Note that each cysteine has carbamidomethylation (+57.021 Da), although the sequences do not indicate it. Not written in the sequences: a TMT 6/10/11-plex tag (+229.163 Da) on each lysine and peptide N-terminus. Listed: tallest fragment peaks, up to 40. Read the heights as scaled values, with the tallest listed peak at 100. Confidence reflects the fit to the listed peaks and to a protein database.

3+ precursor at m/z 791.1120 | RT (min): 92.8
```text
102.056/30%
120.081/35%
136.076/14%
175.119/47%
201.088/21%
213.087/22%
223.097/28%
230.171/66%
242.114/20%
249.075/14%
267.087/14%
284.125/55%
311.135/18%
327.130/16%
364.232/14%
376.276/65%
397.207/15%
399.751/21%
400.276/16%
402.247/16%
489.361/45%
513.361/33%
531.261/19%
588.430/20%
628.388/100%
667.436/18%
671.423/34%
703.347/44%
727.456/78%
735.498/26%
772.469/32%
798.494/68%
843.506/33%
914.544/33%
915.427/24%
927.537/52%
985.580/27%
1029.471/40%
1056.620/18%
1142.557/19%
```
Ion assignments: y1+ at 175.12, y4+ at 402.25, y7+ at 671.42, y8+ at 772.47, y9+ at 843.51, y10+ at 914.54, y11+ at 985.58, y12+ at 1056.62, b2+ at 400.28, b3+ at 513.36, b4+ at 628.39, b5+ at 727.46, b6+ at 798.49, b7+ at 927.54, internal AE at 201.09, Imm-E at 102.06, intact tag at 230.17
Best candidate: AVLDVAETGTEAAAATGVIGGIR
Confidence in the match: confident, 99%
Modified residues: only the fixed ones | Monoisotopic mass: 2370.2957 Da | Mass error: +7.8 ppm | Cleavages seen: 14 of 22 | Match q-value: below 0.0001 | Order taken from the database: A1-V2, T8-E11, G17-I19, G20-I22
Probably mixed in: EGDATPDNIPADIVFVLK, 3+, precursor 791.45. Ions: y1+ at 376.28, y2+ at 489.36, b3+ at 531.26, y3+ at 588.43, b5+ at 703.35, y4+ at 735.50, b7+ at 915.43, b8+ at 1029.47, b9+ at 1142.56

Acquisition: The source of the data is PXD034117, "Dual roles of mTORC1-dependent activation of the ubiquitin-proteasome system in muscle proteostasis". The analysed material came from Mus musculus. The sample: material: skeletal muscle. The peptides come from proteins digested with trypsin. Acquired on Q Exactive HF.